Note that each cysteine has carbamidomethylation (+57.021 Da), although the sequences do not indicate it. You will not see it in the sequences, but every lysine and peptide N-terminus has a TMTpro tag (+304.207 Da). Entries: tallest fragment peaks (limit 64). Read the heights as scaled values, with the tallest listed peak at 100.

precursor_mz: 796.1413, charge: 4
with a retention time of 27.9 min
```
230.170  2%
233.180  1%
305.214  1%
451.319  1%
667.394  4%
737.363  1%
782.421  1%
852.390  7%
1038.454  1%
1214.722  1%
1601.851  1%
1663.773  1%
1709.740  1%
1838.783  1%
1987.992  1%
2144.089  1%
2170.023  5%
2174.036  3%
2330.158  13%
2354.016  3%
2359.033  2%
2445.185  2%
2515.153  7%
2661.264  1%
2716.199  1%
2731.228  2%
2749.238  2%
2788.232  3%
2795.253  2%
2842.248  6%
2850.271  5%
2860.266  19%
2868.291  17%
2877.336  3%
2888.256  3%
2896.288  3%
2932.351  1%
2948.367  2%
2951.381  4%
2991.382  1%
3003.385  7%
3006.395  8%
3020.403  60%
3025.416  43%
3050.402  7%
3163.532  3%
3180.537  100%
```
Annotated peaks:
m/z 305.214: cleaved tag
m/z 451.319: y1
m/z 667.394: y3
m/z 737.363: b4
m/z 782.421: y4
m/z 852.390: b5
m/z 1038.454: b7
m/z 1214.722: y5
m/z 1601.851: y8
m/z 1709.740: b12
m/z 1838.783: b13
m/z 1987.992: y11
m/z 2144.089: y12
m/z 2330.158: y14
m/z 2445.185: y15
m/z 2515.153: b16
m/z 2661.264: y17
m/z 2731.228: b18
Putative peptide: SESEDGEREQEEEEKDSEK
Conf.: 0.90
Molecular formula: C111[13C]21H212N28[15N]6O55
Matched intensity: 13%
Backbone bonds with an ion: 12 of 18
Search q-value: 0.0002
Measured neutral mass: 3180.536 Da
Order not fixed by the main ion series: S1-E2, S3-E4, G6-E7, E9-E11, S17-E18

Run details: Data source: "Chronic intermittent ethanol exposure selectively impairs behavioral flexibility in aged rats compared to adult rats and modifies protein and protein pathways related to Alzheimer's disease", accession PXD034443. The biological source of the sample is Rattus norvegicus. Digestion was done with trypsin. MS/MS acquired on Q Exactive HF.